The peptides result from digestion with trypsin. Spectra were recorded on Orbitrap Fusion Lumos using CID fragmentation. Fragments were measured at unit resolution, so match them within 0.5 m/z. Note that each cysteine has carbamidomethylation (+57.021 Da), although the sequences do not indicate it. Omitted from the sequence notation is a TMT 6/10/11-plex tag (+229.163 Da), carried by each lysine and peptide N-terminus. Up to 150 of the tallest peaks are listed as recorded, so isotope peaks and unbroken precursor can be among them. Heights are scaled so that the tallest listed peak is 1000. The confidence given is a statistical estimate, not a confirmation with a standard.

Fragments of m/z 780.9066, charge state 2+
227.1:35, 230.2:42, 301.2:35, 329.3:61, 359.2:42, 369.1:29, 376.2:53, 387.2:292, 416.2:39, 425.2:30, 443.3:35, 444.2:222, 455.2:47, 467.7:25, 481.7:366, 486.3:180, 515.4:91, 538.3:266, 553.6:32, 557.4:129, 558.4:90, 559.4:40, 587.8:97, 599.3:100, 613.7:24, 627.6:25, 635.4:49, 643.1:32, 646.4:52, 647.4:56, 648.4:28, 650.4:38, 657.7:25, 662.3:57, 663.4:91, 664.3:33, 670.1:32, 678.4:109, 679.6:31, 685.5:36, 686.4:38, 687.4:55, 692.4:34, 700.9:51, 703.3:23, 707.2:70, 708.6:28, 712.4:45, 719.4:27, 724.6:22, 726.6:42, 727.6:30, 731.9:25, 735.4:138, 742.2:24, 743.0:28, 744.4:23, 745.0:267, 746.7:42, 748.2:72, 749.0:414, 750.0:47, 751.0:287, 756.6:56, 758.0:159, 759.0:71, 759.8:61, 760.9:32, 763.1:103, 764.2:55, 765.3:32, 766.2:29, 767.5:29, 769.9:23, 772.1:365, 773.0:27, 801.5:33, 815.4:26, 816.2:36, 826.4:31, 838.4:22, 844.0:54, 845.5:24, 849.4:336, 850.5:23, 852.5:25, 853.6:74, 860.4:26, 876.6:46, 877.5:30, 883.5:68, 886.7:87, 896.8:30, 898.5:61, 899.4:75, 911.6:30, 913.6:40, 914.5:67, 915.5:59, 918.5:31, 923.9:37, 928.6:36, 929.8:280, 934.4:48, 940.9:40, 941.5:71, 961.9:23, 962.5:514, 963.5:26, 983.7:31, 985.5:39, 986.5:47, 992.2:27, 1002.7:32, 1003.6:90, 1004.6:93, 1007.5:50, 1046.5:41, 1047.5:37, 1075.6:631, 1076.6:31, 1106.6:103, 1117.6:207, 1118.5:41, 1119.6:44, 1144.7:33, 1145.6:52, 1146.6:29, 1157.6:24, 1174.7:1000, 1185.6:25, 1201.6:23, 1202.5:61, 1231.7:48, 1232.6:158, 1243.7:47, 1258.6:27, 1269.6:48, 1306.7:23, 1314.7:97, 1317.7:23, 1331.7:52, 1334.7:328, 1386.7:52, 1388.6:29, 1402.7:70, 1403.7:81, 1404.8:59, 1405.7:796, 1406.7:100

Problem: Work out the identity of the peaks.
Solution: 227.1 (y2); 301.2 (a1); 329.3 (b1); 369.1 (y3-18); 387.2 (y3); 416.2 (a2); 444.2 (b2); 486.3 (y4); 515.4 (b3); 599.3 (y5); 650.4 (a4); 678.4 (b4); 712.4 (y6); 735.4 (b5); 772.1 (parent-18^2); 826.4 (y7); 849.4 (b6); 850.5 (b6 iso1); 883.5 (y8); 962.5 (b7); 963.5 (b7 iso1); 1046.5 (y9); 1075.6 (b8); 1076.6 (b8 iso1); 1117.6 (y10); 1118.5 (y10 iso1); 1157.6 (b9-17); 1174.7 (b9); 1232.6 (y11); 1317.7 (b10-17); 1334.7 (b10); 1405.7 (b11); 1406.7 (b11 iso1)

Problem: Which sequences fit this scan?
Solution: VDAYGNLLVCAH
Conf.: very high

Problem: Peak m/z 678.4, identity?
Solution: The peak at m/z 678.4 is b4: the first 4 residues (VDAY), charge 1+.

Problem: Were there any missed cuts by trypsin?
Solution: Zero missed sites.

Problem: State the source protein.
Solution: Cytosolic purine 5'-nucleotidase (NT5C2, P49902), residues 112 to 123.

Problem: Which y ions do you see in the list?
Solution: y2, y3, y4, y5, y6, y7, y8, y9, y10 and y11.